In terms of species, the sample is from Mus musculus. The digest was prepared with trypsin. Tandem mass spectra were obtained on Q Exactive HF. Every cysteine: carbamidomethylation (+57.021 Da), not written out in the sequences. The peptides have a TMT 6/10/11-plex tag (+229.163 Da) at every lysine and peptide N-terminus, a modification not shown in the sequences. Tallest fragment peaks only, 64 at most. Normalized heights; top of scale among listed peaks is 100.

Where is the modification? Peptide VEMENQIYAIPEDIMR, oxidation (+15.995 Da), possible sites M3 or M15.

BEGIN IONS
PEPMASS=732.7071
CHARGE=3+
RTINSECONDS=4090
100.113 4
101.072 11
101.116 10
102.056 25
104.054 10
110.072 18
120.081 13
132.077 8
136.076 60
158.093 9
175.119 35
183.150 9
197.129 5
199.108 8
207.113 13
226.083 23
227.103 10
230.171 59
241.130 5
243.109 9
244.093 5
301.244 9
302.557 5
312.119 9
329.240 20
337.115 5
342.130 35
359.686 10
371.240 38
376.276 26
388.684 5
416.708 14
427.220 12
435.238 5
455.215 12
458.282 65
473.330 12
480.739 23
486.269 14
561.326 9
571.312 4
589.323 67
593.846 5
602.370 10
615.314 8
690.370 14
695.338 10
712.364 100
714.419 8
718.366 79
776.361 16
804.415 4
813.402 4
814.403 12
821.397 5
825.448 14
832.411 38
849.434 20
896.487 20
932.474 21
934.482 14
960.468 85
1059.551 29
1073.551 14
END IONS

site: M15 | peptide: VEMENQIYAIPEDIM[Oxidation]R. b3 at 589.323, b4 at 718.366 and b6 at 960.468 can be explained by M15 but not by M3.

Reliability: 0.98
What each peak is:
* 101.072 = immonium Q
* 102.056 = immonium E
* 104.054 = immonium M
* 136.076 = immonium Y
* 158.093 = y1-NH3
* 175.119 = y1
* 199.108 = int PE-CO
* 226.083 = int EN-H2O
* 227.103 = int PE
* 230.171 = whole tag
* 243.109 = int NQ
* 244.093 = int EN
* 301.244 = a1
* 329.240 = b1
* 342.130 = int PED
* 371.240 = y3-CH4SO
* 388.684 = y6++
* 435.238 = y3
* 455.215 = int IPED
* 458.282 = b2
* 486.269 = y4-CH4SO
* 561.326 = a3
* 571.312 = b3-H2O
* 589.323 = b3
* 615.314 = y5-CH4SO
* 690.370 = a4
* 712.364 = y6-CH4SO
* 718.366 = b4
* 776.361 = y6
* 804.415 = a5
* 814.403 = b5-H2O
* 825.448 = y7-CH4SO
* 832.411 = b5
* 896.487 = y8-CH4SO
* 932.474 = a6
* 960.468 = b6
* 1059.551 = y9-CH4SO
* 1073.551 = b7